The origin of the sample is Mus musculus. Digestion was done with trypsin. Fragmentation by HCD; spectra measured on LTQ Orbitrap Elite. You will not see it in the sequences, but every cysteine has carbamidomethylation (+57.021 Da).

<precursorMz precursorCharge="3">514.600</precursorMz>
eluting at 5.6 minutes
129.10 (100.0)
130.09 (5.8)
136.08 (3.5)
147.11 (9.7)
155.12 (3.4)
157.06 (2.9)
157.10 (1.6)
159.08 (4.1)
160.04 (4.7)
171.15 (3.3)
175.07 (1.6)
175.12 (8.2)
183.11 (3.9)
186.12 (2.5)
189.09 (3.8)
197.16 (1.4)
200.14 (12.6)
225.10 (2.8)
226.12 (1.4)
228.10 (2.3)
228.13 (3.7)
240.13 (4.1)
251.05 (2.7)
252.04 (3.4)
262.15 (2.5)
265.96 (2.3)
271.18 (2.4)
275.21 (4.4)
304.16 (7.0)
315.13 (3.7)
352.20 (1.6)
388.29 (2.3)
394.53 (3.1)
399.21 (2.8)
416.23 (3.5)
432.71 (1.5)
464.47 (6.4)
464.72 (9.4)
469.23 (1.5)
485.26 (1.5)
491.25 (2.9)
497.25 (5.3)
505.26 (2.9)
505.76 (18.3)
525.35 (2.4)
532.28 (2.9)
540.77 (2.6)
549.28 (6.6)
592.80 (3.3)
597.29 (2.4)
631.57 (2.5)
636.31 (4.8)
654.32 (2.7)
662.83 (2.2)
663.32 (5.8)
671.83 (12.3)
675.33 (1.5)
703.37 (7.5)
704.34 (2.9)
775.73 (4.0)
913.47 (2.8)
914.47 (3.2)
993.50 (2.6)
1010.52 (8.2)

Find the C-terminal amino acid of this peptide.
Lysine, written K.

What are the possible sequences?
AKASSSPGGCNHLKK
Confidence: 99%

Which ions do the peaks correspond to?
y1-18 = 129.10, y1-17 = 130.09, y1 = 147.11, b2-17 = 183.11, b2 = 200.14, b3 = 271.18, y2 = 275.21, y3 = 388.29, y9-17^2 = 497.25, y9^2 = 505.76, y4 = 525.35, b6 = 532.28, y10-17^2 = 540.77, y10^2 = 549.28, y11^2 = 592.80, y12^2 = 636.31, y13-18^2 = 662.83, y13-17^2 = 663.32, y13^2 = 671.83, y8 = 913.47, y9-17 = 993.50, y9 = 1010.52

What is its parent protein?
RIKEN cDNA 4930407I10 gene (4930407I10Rik, D3Z5T8), residues 1337 to 1351.